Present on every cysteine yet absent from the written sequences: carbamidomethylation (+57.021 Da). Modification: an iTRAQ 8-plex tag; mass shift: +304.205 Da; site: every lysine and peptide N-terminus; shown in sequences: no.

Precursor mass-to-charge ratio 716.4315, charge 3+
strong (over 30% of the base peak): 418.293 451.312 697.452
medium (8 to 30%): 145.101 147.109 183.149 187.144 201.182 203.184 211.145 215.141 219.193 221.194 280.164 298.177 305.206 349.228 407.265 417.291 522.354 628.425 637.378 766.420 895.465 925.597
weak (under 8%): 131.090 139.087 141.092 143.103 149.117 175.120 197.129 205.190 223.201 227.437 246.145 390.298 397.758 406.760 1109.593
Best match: LPLSPIITLEEDAK
Probability: 99%
Elemental formula: C84[13C]14H167N21[15N]2O29 | Precursor mass error: +0.8 ppm | Cleavages seen: 9 of 13 | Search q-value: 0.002 | Precursor neutral mass: 2146.273 Da
Peak assignments:
a1 390.30
b1 418.29
y1 451.31
y2 522.35
b3 628.43
y3 637.38
b4-H2O 697.45
y4 766.42
y5 895.47
b6 925.60
y7 1109.59

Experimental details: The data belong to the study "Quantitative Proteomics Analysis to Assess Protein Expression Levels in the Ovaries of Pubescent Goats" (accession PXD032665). Organism of origin: Capra hircus. Recorded for this sample: strain: Anhui white goat; material: ovary; itraq mix: prepubertal and pubertal ovaries. Digestion protease: trypsin. Mass spectrometer used: Q Exactive HF.